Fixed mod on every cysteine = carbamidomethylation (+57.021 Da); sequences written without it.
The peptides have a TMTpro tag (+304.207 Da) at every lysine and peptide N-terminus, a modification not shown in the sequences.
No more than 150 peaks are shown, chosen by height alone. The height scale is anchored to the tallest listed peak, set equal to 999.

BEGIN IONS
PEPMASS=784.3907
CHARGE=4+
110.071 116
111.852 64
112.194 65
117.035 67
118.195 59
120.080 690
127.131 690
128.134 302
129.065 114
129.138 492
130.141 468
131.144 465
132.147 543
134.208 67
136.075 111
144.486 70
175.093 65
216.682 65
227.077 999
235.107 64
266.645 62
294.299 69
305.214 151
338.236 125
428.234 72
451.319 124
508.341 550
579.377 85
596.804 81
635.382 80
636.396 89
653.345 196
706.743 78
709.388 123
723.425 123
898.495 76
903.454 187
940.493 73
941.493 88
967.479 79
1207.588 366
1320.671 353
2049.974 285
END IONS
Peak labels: 110.071 (imm. H), 120.080 (imm. F), 127.131 (tag reporter), 128.134 (tag reporter), 129.065 (internal-GA), 129.138 (tag reporter), 130.141 (tag reporter), 131.144 (tag reporter), 132.147 (tag reporter), 136.075 (imm. Y), 305.214 (cleaved tag), 451.319 (y1), 508.341 (y2), 579.377 (y3), 636.396 (y4), 723.425 (y5), 940.493 (b5), 967.479 (b14(2+)), 1207.588 (b7), 1320.671 (b8)
Assignment: EIETYH(+15.99)NLLEGGQEDFESSGAGK (toss-up)

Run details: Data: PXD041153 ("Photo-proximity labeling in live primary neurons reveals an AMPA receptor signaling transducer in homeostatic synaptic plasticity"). The analysed material came from Rattus norvegicus. Recorded for this sample: material: primary neurons. Proteolytic enzyme: trypsin. Instrument of acquisition: Orbitrap Exploris 480. The peak lists were processed by MaxQuant, which moves fragments of known charge to their 1+ m/z.